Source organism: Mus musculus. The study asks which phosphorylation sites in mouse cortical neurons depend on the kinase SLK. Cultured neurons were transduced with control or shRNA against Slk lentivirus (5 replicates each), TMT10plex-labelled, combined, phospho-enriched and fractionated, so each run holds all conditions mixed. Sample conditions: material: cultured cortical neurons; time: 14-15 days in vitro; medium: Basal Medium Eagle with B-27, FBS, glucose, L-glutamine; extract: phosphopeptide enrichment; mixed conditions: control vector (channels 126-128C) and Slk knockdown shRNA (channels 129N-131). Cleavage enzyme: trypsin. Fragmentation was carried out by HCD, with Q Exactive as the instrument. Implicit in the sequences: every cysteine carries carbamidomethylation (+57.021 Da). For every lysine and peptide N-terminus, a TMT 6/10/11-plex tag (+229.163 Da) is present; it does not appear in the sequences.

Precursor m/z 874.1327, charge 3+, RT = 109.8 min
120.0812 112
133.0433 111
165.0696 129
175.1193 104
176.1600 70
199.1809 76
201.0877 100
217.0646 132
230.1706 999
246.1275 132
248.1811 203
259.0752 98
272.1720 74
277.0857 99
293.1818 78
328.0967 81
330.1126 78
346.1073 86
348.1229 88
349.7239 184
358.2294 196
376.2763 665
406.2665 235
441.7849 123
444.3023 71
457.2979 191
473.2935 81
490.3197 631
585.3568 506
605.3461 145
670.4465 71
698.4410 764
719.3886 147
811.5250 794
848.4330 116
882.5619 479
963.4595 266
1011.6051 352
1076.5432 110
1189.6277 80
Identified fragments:
230.1706,whole tag
811.5250,b5
698.4410,b4
376.2763,y1
490.3197,y2
585.3568,b3
882.5619,b6
1011.6051,b7
963.4595,y6
358.2294,b1
457.2979,b2
719.3886,y4
605.3461,y3
848.4330,y5
133.0433,imm C(cam)
1076.5432,y7
201.0877,AE internal
277.0857,EM(+15.99) internal
259.0752,EM(+15.99)-H2O internal
348.1229,AEM(+15.99) internal
473.2935,y2-NH3
1189.6277,y8
330.1126,AEM(+15.99)-H2O internal
670.4465,a4
Hits:
1. QVQLLAEM(+15.99)CILIDENDNK (high, 99%)
Molecular formula: C106[13C]8H192N26[15N]2O37S2; Error: +4.2 ppm; Share of listed intensity explained: 79%; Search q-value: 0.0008; From protein: Isopentenyl-diphosphate Delta-isomerase 1 (Idi1, P58044); Position in protein: 13-30; Taxon: Mus musculus; Precursor neutral mass: 2619.376 Da